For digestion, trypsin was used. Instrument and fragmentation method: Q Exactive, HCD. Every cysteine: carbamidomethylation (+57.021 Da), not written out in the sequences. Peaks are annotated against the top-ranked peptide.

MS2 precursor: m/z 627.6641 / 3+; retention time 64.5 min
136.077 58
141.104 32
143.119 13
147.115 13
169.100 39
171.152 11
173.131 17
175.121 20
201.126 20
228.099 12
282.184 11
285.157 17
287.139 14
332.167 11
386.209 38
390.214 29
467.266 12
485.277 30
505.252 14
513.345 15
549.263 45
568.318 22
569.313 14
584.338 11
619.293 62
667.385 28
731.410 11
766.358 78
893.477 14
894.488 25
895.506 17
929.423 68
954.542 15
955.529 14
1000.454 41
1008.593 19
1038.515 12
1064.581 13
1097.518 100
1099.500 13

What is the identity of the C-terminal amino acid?
Arginine (R)

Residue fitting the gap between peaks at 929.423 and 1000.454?
The observed gap, 71.031, agrees with the residue mass of alanine (A), 71.037.

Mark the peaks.
136.077 imm(Y)
141.104 internal PA-CO
169.100 internal PA
173.131 a2
175.121 y1
201.126 b2
285.157 internal NAV
287.139 internal TNA
332.167 internal PAY
386.209 b4
390.214 y3
467.266 b5-H2O
485.277 b5
549.263 y9++
619.293 y5
667.385 b7-H2O
766.358 y6
929.423 y7
1000.454 y8
1097.518 y9

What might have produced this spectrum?
VTNAVVTVPAYFNDSQR - confident

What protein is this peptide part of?
Heat shock cognate 71 kDa protein (HSPA8, P11142), residues 139 to 155.

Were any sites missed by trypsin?
Zero missed sites.

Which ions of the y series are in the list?
y1, y3, y5, y6, y7, y8 and y9.

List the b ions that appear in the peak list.
b2, b4 and b5.